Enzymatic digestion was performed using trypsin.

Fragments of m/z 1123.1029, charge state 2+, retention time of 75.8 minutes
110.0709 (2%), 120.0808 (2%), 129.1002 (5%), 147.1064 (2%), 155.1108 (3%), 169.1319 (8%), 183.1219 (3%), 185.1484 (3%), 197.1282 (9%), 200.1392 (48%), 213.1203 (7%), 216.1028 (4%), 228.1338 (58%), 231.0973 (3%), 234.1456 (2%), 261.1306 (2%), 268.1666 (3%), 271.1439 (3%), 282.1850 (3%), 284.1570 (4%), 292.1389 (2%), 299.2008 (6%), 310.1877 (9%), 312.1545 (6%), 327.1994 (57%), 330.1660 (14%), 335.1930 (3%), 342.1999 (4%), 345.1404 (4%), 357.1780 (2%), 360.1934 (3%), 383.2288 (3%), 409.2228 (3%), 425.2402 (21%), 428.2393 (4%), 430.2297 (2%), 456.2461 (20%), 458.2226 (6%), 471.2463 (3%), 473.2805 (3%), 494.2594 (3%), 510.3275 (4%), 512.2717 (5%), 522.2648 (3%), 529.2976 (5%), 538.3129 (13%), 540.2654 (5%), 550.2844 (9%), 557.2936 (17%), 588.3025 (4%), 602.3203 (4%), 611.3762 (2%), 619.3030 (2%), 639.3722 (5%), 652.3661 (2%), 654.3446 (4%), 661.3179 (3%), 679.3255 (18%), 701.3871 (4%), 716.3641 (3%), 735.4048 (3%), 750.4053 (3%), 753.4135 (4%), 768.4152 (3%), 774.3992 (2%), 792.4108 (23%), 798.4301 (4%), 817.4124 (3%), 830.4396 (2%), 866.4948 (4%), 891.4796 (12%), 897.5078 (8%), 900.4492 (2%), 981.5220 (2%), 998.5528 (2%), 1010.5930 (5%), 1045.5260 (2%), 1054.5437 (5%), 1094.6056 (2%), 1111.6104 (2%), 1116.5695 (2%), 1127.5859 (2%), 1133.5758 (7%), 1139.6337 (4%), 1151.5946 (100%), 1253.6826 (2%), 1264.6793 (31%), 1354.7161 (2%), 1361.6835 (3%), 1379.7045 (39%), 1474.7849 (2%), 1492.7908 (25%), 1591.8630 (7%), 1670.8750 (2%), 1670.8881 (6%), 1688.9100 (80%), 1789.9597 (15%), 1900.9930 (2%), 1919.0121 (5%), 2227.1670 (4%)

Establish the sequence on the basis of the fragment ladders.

Charge 2+ and m/z 1123.1029 put the neutral mass of the precursor at 2244.191 Da.

With water plus a proton (19.018) as the starting point, the y ladder from the C-terminus reads:
y2 234.1456: +215.1278 = a mass that would fit K + S
y3 335.1930: +101.0474 = T
y5 550.2844: +215.0914 = a mass that would fit N + T, or Q + S
y6 679.3255: +129.0411 = E
y7 792.4108: +113.0853 = L/I
y8 891.4796: +99.0688 = V
y9 1054.5437: +163.0641 = Y
y10 1151.5946: +97.0509 = P
y11 1264.6793: +113.0847 = L/I
y12 1379.7045: +115.0252 = D
y13 1492.7908: +113.0863 = L/I
y14 1591.8630: +99.0722 = V
y15 1688.9100: +97.0470 = P
y16 1789.9597: +101.0497 = T
y17 1919.0121: +129.0524 = E
From the last y ion to the intact peptide (MH+): 326.19 = unidentified residues

Start at 1.007 (a proton) and follow the b series from the N-terminus:
b2 228.1338: +227.1265 = a mass that would fit A + R, or L/I + N, or Q + V
b3 327.1994: +99.0656 = V
b4 456.2461: +129.0467 = E
b5 557.2936: +101.0475 = T
b6 654.3446: +97.0510 = P
b7 753.4135: +99.0689 = V
b8 866.4948: +113.0813 = L/I
b9 981.5220: +115.0272 = D
b10 1094.6056: +113.0836 = L/I
b12 1354.7161: +260.1105 = a mass that would fit L/I + M(+15.99), or P + Y

Result: {227.1265}VETPVLDLPYVLE{215.0914}T{215.1278}, incomplete where a mass is shown. Leu and Ile weigh the same, so both are written L.

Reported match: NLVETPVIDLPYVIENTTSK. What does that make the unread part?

NL accounts for the 227.1265 gap (calc. 227.127).
NT accounts for the 215.0914 gap (calc. 215.091).
SK accounts for the 215.1278 gap (calc. 215.127).
Calculated mass 2244.189 Da; observed 2244.191 Da.

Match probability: 99%
Annotated peaks:
m/z 169.1319: PV-CO internal
m/z 197.1282: PV internal
m/z 200.1392: a2
m/z 228.1338: b2
m/z 231.0973: ET internal
m/z 234.1456: y2
m/z 312.1545: VET-H2O internal
m/z 327.1994: b3
m/z 330.1660: VET internal
m/z 335.1930: y3
m/z 342.1999: LVE internal
m/z 345.1404: ENT internal
m/z 357.1780: IEN internal
m/z 360.1934: PYV internal
m/z 425.2402: PVID internal
m/z 456.2461: b4
m/z 458.2226: IENT internal
m/z 529.2976: a5
m/z 540.2654: b5-NH3
m/z 550.2844: y5
m/z 557.2936: b5
m/z 602.3203: PYVIE internal
m/z 654.3446: b6
m/z 661.3179: y6-H2O
m/z 679.3255: y6
m/z 716.3641: PYVIEN internal
m/z 735.4048: b7-H2O
m/z 753.4135: b7
m/z 774.3992: y7-H2O
m/z 792.4108: y7
m/z 866.4948: b8
m/z 891.4796: y8
m/z 981.5220: b9
m/z 1054.5437: y9
m/z 1094.6056: b10
m/z 1133.5758: y10-H2O
m/z 1151.5946: y10
m/z 1264.6793: y11
m/z 1354.7161: b12
m/z 1361.6835: y12-H2O
m/z 1379.7045: y12
m/z 1474.7849: y13-H2O
m/z 1492.7908: y13
m/z 1591.8630: y14
m/z 1670.8881: y15-H2O
m/z 1688.9100: y15
m/z 1789.9597: y16
m/z 1900.9930: y17-H2O
m/z 1919.0121: y17